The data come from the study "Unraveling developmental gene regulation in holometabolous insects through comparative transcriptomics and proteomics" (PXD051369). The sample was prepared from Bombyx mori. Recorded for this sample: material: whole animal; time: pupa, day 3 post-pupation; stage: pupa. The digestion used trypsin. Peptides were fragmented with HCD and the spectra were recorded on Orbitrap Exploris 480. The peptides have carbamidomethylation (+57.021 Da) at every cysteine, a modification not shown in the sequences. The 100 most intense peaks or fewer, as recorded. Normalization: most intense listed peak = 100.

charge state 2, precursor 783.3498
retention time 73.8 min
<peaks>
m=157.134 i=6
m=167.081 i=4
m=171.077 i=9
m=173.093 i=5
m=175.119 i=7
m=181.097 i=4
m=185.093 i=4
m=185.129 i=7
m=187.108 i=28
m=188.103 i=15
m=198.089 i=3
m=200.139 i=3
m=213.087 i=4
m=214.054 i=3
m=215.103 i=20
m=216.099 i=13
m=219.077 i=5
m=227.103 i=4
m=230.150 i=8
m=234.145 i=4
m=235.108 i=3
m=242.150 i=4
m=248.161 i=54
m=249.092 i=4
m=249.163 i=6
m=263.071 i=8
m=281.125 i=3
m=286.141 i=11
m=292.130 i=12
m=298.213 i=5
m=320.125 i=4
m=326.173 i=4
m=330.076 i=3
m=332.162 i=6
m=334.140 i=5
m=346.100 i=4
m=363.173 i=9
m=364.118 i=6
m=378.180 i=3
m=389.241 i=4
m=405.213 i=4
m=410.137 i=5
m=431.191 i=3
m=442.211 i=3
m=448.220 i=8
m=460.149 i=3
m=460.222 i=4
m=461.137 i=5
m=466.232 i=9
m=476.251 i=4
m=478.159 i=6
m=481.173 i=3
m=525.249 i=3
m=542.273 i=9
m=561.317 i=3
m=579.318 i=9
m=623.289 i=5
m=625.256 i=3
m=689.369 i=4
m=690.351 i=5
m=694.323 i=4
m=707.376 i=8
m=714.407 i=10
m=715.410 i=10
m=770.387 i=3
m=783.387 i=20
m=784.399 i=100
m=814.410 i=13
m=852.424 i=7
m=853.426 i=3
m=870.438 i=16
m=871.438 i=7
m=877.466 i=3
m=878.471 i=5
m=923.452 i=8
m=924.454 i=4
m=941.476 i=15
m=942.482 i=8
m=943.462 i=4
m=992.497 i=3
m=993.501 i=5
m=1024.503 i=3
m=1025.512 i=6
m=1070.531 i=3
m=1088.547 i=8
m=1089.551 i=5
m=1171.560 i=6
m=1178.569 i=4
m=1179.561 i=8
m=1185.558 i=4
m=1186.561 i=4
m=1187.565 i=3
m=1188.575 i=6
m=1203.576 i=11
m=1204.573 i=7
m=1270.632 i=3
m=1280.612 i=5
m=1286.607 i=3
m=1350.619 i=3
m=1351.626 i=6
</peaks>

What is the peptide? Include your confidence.
NTM(+15.99)DFAYQLW(+31.99)TK, probability 0.90

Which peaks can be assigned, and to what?
a2 = 188.10, b2-18 = 198.09, b2 = 216.10, y2-18 = 230.15, y2 = 248.16, y2 isotope = 249.16, int. DFA = 334.14, int. TM(+15.99)D = 364.12, int. YQL = 405.21, int. M(+15.99)DF = 410.14, y3-18 = 448.22, b4-18 = 460.15, int. QLW(+31.99) = 460.22, b4-17 = 461.14, y3 = 466.23, int. AYQL = 476.25, b4 = 478.16, y4 = 579.32, int. YQLW(+31.99) = 623.29, y5-18 = 689.37, y5-17 = 690.35, y5 = 707.38, y6-18 = 852.42, y6-18 isotope = 853.43, y6 = 870.44, y6 isotope = 871.44, y7 = 941.48, y7 isotope = 942.48, y8-18 = 1070.53, y8 = 1088.55, y8 isotope = 1089.55, y9-18 = 1185.56, y9-18 isotope = 1186.56, y9-18 2nd isotope = 1187.57, y9 = 1203.58, y9 isotope = 1204.57, y10-64 = 1286.61, y10 = 1350.62

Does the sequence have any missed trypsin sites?
No.

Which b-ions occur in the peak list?
b2 and b4.

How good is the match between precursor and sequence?
Compared with the calculated m/z (783.3507), the error amounts to -1.1 ppm.